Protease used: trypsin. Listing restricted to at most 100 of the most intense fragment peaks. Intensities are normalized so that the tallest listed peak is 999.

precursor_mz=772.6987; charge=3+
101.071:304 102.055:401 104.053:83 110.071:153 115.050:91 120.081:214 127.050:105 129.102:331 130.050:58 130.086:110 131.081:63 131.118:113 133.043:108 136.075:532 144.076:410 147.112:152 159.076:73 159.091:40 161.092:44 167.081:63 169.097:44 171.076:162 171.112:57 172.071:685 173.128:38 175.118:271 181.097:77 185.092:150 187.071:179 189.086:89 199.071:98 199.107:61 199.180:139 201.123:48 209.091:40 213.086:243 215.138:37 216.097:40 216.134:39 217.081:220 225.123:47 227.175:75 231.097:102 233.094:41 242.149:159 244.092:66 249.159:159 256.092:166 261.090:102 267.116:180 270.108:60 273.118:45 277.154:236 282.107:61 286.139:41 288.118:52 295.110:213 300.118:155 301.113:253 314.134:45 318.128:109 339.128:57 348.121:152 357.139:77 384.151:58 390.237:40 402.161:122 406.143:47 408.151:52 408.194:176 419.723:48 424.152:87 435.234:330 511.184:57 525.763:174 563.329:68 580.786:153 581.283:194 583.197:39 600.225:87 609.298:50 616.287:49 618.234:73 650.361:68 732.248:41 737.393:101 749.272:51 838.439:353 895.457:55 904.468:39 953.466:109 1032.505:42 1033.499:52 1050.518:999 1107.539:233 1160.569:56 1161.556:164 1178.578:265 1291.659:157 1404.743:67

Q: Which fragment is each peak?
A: imm(Q) (101.071); imm(E) (102.055); imm(M) (104.053); b1 (115.050); imm(Y) (136.075); a2 (144.076); int GE-28 (159.076); int TS-28 (161.092); int TS-18 (171.076); b2 (172.071); y1 (175.118); int PD-28 (185.092); int GE (187.071); int TS (189.086); int SE-18 (199.071); int LI-28 (199.180); int PD (213.086); int SK (216.134); int SE (217.081); int LI (227.175); int ET (231.097); int EM-28 (233.094); int IQ (242.149); int YL-28 (249.159); int EM (261.090); int MY-28 (267.116); int GET-18 (270.108); a3 (273.118); int YL (277.154); int GET (288.118); int MY (295.110); int ETS-18 (300.118); b3 (301.113); int PDT (314.134); int ETS (318.128); int SEM (348.121); b4-18 (384.151); int YLI (390.237); b4 (402.161); int EMY-18 (406.143); int MYL (408.194); y7^2+ (419.723); int EMY (424.152); y3 (435.234); int SEMY (511.184); y9^2+ (525.763); y4 (563.329); y10-18^2+ (580.786); y10-17^2+ (581.283); b6-18 (600.225); int PDTSSK (616.287); b6 (618.234); y5 (650.361); y6 (737.393); b7 (749.272); y7 (838.439); y8 (953.466); y9-18 (1032.505); y9-17 (1033.499); y9 (1050.518); y10-18 (1160.569); y10-17 (1161.556); y10 (1178.578); y11 (1291.659); y12 (1404.743)

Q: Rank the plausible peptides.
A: {"(cam)-GGETSEMYLIQPDTSSKPYR": "90%"}

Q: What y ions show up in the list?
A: y1, y3, y4, y5, y6, y7, y8, y9, y10, y11 and y12.